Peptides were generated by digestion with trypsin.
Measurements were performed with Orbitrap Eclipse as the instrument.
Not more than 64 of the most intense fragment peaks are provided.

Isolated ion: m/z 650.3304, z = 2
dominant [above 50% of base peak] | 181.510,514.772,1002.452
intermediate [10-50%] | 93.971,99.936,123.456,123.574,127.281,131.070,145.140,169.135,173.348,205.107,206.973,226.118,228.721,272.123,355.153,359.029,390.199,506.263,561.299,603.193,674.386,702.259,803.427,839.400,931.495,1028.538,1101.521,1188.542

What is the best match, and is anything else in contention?
PSSPQELEEKR - 99%

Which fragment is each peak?
y4 561.299, y5 674.386, y6 803.427, y7 931.495, y8 1028.538, y8 2+ 514.772, b3 272.123, y8-NH3 2+ 506.263

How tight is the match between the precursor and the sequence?
Error in ppm: -0.3 (calculated m/z 650.3306).